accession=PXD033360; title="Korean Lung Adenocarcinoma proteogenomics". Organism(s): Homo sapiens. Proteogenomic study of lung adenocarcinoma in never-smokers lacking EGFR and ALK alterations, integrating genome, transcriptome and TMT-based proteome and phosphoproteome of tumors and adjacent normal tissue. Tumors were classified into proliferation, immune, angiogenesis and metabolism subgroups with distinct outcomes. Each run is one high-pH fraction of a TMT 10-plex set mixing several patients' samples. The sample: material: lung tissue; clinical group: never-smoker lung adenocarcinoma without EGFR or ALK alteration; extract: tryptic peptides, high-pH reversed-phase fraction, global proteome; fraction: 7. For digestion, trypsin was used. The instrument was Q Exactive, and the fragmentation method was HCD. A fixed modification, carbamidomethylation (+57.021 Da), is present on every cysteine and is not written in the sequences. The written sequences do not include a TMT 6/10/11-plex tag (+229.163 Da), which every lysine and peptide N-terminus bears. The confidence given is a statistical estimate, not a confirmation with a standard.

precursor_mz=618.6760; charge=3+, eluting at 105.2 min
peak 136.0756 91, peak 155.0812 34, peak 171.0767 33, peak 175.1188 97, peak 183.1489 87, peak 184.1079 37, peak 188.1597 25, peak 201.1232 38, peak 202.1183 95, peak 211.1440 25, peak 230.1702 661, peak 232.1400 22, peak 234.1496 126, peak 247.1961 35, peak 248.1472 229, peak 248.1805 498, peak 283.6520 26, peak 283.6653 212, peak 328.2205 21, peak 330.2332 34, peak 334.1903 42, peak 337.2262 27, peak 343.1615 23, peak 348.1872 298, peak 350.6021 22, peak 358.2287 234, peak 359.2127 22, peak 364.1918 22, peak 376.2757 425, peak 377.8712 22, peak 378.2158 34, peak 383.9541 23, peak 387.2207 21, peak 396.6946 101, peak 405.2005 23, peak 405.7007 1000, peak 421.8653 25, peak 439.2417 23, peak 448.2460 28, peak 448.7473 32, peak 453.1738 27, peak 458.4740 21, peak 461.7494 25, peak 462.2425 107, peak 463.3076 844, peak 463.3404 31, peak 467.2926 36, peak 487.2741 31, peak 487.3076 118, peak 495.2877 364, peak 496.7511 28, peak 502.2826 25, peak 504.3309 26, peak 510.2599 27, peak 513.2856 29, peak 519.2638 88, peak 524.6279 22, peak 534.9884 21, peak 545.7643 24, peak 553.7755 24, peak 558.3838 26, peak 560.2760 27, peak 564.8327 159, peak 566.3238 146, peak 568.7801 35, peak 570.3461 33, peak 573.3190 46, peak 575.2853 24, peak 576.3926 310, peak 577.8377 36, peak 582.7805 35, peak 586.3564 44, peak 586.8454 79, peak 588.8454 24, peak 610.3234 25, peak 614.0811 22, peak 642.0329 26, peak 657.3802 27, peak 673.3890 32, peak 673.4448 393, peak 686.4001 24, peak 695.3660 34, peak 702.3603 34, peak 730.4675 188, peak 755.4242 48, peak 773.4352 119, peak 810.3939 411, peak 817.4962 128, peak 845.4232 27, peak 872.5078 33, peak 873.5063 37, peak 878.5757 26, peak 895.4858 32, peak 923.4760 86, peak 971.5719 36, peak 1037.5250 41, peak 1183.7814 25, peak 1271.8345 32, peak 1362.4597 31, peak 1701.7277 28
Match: QHAEDLNSGPLSK
Reliability: almost certain
Chemical formula: C74[13C]8H134N20[15N]2O26; Mass error: +0.7 ppm; Explained intensity: 70%; Bonds covered: 12 of 12; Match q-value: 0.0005; Protein match: Tyrosine-protein kinase Fes/Fps (FES, P07332); Location: 89-101; Organism: Homo sapiens; Observed mass: 1853.006 Da; Order taken from the database: none
Peak annotations: 155.0812 internal GP | 183.1489 internal PL-CO | 201.1232 internal LS | 211.1440 internal PL | 230.1702 intact tag | 248.1472 b2++ | 283.6653 b3++ | 328.2205 y4-H2O++ | 330.2332 a1 | 337.2262 y4++ | 343.1615 internal DLN | 348.1872 b4++ | 358.2287 b1 | 376.2757 y1 | 396.6946 b5-H2O++ | 405.7007 b5++ | 453.1738 internal HAED | 462.2425 b6++ | 463.3076 y2 | 467.2926 a2 | 495.2877 b2 | 510.2599 b7-H2O++ | 519.2638 b7++ | 553.7755 b8-H2O++ | 558.3838 y3-H2O | 566.3238 b3 | 576.3926 y3 | 582.7805 b9-NH3++ | 673.4448 y4 | 695.3660 b4 | 730.4675 y5 | 810.3939 b5 | 817.4962 y6 | 895.4858 a6 | 923.4760 b6 | 1037.5250 b7